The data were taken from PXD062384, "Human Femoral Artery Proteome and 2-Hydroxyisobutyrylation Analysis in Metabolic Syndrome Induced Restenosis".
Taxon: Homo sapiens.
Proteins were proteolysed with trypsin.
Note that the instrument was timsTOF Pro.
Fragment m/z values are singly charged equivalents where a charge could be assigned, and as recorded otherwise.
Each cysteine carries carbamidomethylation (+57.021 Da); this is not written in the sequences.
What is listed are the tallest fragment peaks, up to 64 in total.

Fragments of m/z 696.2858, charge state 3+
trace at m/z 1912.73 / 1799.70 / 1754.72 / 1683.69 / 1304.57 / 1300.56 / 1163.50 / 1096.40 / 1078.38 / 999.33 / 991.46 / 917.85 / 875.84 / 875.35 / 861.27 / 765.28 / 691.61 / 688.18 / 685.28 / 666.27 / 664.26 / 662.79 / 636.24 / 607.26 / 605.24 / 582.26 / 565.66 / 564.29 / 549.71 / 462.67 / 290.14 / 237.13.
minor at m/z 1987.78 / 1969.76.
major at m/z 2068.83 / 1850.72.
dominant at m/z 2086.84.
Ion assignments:
  237.13 b2
  290.14 y2
  462.67 b7++
  582.26 y10++
  605.24 b10++
  636.24 y5
  765.28 y6
  991.46 y8
  1078.38 b9-H2O
  1096.40 b9
  1163.50 y10
  1300.56 y11
  1304.57 b11-H2O
  1850.72 y15
  1912.73 b16
  1969.76 y16-H2O
  1987.78 y16
  2086.84 p
Ranked matches: {"VHTECCHGDLLECADDR": "99%"}
Modified residues: only the fixed ones | Chemical formula: C81H127N27O32S3 | Calculated monoisotopic mass: 2085.8303 Da | Precursor error: +2.5 ppm | Share of listed intensity explained: 77% | Backbone bonds with an ion: 10 of 16 | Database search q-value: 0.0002 | Protein: Albumin (ALB, P02768) | Location: 265-281 | Organism: Homo sapiens | Measured neutral mass: 2085.836 Da | Order taken from the database: T3-C6, G8-D9, C13-D15